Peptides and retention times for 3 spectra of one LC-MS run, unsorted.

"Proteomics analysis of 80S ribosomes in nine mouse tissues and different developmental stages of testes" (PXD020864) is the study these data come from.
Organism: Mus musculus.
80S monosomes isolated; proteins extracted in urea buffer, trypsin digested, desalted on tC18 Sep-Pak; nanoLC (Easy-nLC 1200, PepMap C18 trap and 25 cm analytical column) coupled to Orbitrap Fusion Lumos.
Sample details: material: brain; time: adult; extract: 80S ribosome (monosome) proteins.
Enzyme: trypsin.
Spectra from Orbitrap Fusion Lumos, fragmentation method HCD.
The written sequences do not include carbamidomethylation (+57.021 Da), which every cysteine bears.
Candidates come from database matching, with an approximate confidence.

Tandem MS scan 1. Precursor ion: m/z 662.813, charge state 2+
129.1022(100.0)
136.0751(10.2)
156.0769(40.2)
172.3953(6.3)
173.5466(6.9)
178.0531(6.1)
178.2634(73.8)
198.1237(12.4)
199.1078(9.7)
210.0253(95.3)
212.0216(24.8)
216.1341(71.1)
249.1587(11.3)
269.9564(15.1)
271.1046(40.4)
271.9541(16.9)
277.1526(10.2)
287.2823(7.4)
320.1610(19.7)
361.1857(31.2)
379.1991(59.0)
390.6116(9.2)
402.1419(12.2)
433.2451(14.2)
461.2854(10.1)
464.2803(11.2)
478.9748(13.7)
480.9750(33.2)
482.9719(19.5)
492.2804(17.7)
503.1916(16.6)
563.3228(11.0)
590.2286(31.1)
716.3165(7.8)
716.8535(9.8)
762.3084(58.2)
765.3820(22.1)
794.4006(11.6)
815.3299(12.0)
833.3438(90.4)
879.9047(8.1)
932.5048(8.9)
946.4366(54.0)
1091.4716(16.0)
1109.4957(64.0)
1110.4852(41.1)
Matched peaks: y1 156.0769, y2 271.1046, y3 402.1419, y4 503.1916, y5 590.2286, y7 762.3084, y8 833.3438, y9 946.4366, y10 1109.4957, b2 216.1341, b3 379.1991, b4 492.2804, b5 563.3228, y8-H2O 815.3299, y10-H2O 1091.4716, b2-H2O 198.1237, b2-NH3 199.1078, b3-H2O 361.1857, internal YL-CO 249.1587, internal YL 277.1526, immonium Y 136.0751
Proposed peptides:
1) SKYLATASTMDH [99%]
Elution time: 22.7 minutes

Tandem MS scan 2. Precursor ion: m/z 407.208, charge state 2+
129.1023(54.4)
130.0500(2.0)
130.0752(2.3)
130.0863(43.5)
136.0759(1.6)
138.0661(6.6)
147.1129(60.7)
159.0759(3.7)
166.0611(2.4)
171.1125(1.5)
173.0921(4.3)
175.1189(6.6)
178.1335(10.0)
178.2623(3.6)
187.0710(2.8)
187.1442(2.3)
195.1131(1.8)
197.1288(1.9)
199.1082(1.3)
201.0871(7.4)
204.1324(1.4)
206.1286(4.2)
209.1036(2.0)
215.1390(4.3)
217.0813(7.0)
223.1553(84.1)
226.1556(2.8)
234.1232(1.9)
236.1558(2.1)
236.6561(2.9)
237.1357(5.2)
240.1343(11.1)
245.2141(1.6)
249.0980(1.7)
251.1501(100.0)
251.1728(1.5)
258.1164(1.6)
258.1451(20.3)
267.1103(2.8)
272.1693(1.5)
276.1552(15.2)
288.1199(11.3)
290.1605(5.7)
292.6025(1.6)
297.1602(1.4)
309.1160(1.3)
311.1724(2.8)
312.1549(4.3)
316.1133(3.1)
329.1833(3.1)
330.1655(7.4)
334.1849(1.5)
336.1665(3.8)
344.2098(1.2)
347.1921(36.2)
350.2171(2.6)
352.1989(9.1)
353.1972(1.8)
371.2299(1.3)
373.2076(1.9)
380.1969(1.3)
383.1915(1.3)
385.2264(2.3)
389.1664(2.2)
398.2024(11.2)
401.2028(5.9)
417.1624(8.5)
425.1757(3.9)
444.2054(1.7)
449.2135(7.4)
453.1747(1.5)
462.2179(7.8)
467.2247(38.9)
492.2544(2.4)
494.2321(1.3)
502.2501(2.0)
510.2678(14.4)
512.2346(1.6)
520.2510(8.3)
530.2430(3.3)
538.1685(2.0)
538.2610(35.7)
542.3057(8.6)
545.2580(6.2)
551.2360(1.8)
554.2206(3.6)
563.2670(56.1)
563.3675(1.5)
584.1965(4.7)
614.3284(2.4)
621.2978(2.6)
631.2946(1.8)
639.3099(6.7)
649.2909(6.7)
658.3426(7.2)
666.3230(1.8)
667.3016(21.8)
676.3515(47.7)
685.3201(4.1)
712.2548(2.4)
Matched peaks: y1 147.1129, y2 276.1552, y3 347.1921, y4 462.2179, y5 563.2670, y6 676.3515, b2 251.1501, b3 352.1989, b4 467.2247, b5 538.2610, b6 667.3016, y1-H2O 129.1023, y1-NH3 130.0863, y2-H2O 258.1451, y3-H2O 329.1833, y3-NH3 330.1655, y4-H2O 444.2054, y5-H2O 545.2580, y6-H2O 658.3426, b3-H2O 334.1849, b4-H2O 449.2135, b5-H2O 520.2510, b6-H2O 649.2909, a2 223.1553, a5 510.2678, a6 639.3099, parent-H2O++ 398.2024, internal DA-CO 159.0759, internal AE-CO 173.0921, internal DA 187.0710, internal LT-CO 187.1442, internal LT-H2O 197.1288, internal AE 201.0871, internal LT 215.1390, internal TD 217.0813, internal TDA 288.1199, internal DAE 316.1133, internal LTDA 401.2028, internal TDAE 417.1624
Proposed peptides:
1) HLTDAEK [99%]
Elution time: 9.3 minutes

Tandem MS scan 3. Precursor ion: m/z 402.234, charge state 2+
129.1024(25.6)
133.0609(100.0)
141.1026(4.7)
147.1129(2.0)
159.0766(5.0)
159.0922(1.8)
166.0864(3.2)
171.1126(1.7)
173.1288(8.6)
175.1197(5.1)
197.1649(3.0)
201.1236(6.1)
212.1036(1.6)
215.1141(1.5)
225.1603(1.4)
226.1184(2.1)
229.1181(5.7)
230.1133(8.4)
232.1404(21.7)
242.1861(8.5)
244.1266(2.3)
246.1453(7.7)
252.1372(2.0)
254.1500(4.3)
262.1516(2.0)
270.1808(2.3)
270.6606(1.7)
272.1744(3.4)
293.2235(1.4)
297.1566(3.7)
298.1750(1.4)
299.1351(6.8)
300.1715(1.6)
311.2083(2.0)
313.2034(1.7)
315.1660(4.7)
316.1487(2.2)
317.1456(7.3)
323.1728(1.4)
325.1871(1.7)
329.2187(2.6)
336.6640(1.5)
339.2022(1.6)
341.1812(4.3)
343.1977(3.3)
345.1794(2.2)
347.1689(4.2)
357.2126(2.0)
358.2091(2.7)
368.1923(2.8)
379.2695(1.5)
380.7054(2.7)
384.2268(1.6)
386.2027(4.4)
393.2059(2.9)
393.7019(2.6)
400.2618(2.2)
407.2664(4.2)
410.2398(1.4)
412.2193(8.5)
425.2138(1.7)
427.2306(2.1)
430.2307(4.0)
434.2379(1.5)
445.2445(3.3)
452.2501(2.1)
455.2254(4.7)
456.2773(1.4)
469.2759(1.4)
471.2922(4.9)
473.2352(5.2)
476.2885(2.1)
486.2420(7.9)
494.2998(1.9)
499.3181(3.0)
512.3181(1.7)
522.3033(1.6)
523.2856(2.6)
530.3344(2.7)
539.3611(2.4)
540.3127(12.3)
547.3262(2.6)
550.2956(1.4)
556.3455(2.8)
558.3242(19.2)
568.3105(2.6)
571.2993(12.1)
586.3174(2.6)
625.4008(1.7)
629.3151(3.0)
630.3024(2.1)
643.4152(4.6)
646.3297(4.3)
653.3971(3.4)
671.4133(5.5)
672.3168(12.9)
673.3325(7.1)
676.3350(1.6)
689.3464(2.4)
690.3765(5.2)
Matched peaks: y1 133.0609, y2 246.1453, y7 690.3765, b2 242.1861, b3 329.2187, b5 471.2922, b6 558.3242, b7 671.4133, y2-NH3 229.1181, y3-H2O 315.1660, y3-NH3 316.1487, y4-H2O 386.2027, b2-NH3 225.1603, b3-H2O 311.2083, b6-H2O 540.3127, b6-H2O++ 270.6606, b7-H2O 653.3971, a7 643.4152, internal SAA-H2O 212.1036, internal SAA 230.1133, internal SAAS 317.1456, internal AASL 343.1977, internal KSAA 358.2091
Proposed peptides:
1) LKSAASLN [99%]
Elution time: 12.4 minutes